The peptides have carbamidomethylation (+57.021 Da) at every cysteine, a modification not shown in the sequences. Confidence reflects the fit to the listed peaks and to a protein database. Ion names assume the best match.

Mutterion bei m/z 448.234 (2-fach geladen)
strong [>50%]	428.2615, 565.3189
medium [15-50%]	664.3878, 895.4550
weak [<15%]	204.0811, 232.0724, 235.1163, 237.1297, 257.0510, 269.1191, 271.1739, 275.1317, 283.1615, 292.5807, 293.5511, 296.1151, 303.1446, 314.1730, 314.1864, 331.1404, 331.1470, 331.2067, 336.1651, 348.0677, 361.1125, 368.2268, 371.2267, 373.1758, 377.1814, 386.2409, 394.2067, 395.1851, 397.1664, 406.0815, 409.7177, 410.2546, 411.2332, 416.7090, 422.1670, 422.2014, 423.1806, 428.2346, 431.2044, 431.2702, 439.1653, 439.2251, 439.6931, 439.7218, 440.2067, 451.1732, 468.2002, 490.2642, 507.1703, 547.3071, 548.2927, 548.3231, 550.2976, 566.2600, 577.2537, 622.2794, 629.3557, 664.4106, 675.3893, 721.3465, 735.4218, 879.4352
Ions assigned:
331.2067 y3+
428.2615 y4+
565.3189 y5+
283.1615 y5++
664.3878 y6+
735.4218 y7+
232.0724 b2+
331.1404 b3+
468.2002 b4+
622.2794 b6+
721.3465 b7+
314.1864 y3-NH3+
411.2332 y4-NH3+
548.2927 y5-NH3+
204.0811 a2+
303.1446 a3+
440.2067 a4+
439.2251 prec-H2O++
439.7218 prec-NH3++
895.4550 prec+
235.1163 internal HP
Call: CAVHPGVR
Match confidence: 0.99
Modifications: only the fixed ones
Monoisotopic mass: 894.4494 Da
Explained intensity: 78%
Protein match: Cytidylate kinase (cmk, B8H6A7)
Precursor neutral mass: 894.453 Da

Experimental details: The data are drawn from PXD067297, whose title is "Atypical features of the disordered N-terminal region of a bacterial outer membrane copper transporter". This one is from Caulobacter vibrioides NA1000. Conditions of this sample: strain: NA1000; medium: PYE. The proteins had been digested by trypsin. The instrument used was timsTOF Pro.